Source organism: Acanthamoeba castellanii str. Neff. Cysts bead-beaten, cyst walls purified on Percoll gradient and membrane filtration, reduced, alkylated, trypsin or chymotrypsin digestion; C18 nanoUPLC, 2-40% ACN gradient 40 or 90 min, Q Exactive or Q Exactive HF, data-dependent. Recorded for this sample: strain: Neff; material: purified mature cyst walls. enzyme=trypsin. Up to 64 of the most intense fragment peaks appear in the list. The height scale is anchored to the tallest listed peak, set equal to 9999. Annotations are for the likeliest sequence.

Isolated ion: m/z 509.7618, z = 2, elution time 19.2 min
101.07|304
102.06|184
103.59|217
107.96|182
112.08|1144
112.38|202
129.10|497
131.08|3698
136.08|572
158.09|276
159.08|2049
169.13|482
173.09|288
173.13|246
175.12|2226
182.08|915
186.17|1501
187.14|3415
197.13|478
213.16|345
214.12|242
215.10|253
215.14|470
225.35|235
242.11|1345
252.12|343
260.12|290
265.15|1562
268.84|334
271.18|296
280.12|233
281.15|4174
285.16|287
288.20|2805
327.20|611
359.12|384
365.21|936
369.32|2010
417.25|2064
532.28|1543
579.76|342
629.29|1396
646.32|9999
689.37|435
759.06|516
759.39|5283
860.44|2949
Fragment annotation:
* 102.06 = imm(E)
* 131.08 = a_2
* 158.09 = y_1-NH3
* 159.08 = b_2
* 173.09 = AT internal
* 175.12 = y_1
* 187.14 = TL-CO internal
* 197.13 = TL-H2O internal
* 215.14 = TL internal
* 242.11 = b_3-H2O
* 260.12 = b_3
* 271.18 = y_2-NH3
* 288.20 = y_2
* 359.12 = NDE internal
* 417.25 = y_3
* 532.28 = y_4
* 629.29 = y_5-NH3
* 646.32 = y_5
* 759.39 = y_6
* 860.44 = y_7
Possible peptides:
#1 SATLNDEIR (99%)
Monoisotopic mass: 1017.5091 Da
Precursor mass error: -0.0 ppm
Matched intensity: 68%
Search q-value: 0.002
Protein: RNA helicase (ACA1_349660, L8GJC9)
Organism: Acanthamoeba castellanii
Precursor neutral mass: 1017.509 Da